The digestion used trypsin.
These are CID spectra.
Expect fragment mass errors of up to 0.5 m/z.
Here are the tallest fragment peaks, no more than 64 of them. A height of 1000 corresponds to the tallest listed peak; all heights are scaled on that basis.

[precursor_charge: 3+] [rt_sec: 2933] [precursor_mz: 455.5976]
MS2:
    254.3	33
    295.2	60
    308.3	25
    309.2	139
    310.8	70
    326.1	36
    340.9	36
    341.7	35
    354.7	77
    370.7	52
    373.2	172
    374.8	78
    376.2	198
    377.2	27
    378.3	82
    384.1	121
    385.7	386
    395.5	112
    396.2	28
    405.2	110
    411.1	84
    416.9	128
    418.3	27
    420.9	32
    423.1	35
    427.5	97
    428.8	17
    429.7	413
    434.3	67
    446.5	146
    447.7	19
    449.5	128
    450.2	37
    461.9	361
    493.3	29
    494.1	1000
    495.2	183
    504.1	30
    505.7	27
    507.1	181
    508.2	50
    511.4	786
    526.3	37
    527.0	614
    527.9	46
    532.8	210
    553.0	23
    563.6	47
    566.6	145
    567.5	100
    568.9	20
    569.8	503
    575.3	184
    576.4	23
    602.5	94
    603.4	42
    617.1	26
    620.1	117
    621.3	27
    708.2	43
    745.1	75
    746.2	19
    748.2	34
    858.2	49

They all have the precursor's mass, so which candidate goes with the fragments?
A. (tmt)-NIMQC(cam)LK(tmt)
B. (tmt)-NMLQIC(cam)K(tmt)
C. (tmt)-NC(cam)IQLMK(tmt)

C.

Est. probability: 99%
Assigned peaks:
376.2 → y(1)
507.1 → y(2)
620.1 → y(3)
748.2 → y(4)
374.8 → y(4)(2+)
511.4 → y(6)(2+)
504.1 → b(2)
617.1 → b(3)
309.2 → b(3)(2+)
745.1 → b(4)
373.2 → b(4)(2+)
429.7 → b(5)(2+)
449.5 → precursor-18(3+)
377.2 → y(1) 13C
508.2 → y(2) 13C
621.3 → y(3) 13C
746.2 → b(4) 13C